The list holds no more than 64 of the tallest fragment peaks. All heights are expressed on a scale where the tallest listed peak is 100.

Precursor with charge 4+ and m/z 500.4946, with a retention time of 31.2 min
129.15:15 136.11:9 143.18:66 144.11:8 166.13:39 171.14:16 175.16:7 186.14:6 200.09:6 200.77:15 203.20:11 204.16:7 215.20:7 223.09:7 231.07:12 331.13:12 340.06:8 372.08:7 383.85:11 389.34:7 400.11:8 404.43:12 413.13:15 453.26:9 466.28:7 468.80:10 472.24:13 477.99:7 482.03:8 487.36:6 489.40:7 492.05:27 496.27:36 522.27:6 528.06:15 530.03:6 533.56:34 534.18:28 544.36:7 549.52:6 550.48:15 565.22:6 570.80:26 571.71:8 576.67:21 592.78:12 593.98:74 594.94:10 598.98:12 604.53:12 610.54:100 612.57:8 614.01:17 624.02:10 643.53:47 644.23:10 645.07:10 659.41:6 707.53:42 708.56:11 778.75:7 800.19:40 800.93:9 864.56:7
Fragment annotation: {"y1": 175.16, "y2": 331.13, "y2(2+)": 166.13, "y6(2+)": 404.43, "y7(2+)": 468.80, "y8(2+)": 550.48, "y9(2+)": 593.98, "y10(2+)": 643.53, "y11(2+)": 707.53, "y11(3+)": 472.24, "y13(2+)": 800.19, "y13(3+)": 533.56, "y14(2+)": 864.56, "y15(3+)": 610.54, "b2": 171.14, "a2": 143.18, "precursor-H2O(4+)": 496.27, "immonium Y": 136.11}
Peptide: GLTEGQKVSYEMETDRR
Probability correct: 99%
Mods: none
Matched intensity: 55%
Backbone bonds with an ion: 11 of 16
Taxon: Methylorubrum extorquens
Measured neutral mass: 1997.949 Da
Order taken from the database: G1-L2, G5-Q6, M12-D15

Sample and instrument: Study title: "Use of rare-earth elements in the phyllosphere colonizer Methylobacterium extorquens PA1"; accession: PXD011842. Material from Methylorubrum extorquens PA1 was analysed. The sample: strain: PA1; material: bacterial cells. Cleaved with trypsin. Run on Orbitrap Fusion, fragmented with HCD. Expect fragment mass errors of up to 0.5 m/z.